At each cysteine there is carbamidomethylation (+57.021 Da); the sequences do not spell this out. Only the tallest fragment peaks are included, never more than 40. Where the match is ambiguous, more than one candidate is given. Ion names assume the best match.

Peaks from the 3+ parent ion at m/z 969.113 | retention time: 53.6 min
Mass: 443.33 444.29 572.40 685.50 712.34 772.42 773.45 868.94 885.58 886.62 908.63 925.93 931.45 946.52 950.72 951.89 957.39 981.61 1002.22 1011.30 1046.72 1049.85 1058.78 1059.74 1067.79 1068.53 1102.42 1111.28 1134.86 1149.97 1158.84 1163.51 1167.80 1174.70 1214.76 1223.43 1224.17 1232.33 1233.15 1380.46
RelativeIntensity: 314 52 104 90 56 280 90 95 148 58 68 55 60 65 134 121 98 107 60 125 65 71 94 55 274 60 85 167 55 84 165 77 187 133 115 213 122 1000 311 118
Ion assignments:
m/z 443.33: y4
m/z 572.40: y5 +E
m/z 685.50: y6 +L
m/z 772.42: y7 +S
m/z 885.58: y8 +L
m/z 868.94: b15 2+
m/z 925.93: b16 2+ +N
m/z 1011.30: b18 2+ +GL
m/z 1067.79: b19 2+ +L
m/z 1111.28: b20 2+ +S
m/z 1167.80: b21 2+ +L
m/z 1232.33: b22 2+ +E
m/z 981.61: y9-NH3
m/z 1002.22: b18-H2O 2+
m/z 1058.78: b19-H2O 2+
m/z 1158.84: b21-H2O 2+
m/z 1380.46: b25 2+ or y25-H2O 2+
m/z 444.29: y4 isotope
m/z 773.45: y7 isotope
m/z 886.62: y8 isotope
What it could be:
1. KNPSTEEMEEESTDENGLLSLEPAQK (confidence 90%)
Chemical formula: C119H193N31O51S
Calculated monoisotopic mass: 2904.3182 Da
Backbone bonds with an ion: 7 of 25
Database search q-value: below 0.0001
Measured neutral mass: 2904.317 Da
Residues whose order the peaks leave open: K1-E15, G17-L18, P23-K26

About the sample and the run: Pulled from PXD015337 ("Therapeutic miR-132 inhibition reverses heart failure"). The sample was obtained from Rattus norvegicus. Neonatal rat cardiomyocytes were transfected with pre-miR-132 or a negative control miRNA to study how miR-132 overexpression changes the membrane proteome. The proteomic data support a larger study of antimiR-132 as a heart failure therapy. Sample conditions: material: neonatal rat cardiomyocytes, membrane protein fraction. Protein digestion was performed with trypsin. Mass spectrometer: Orbitrap Fusion Lumos. Expect fragment mass errors of up to 0.5 m/z.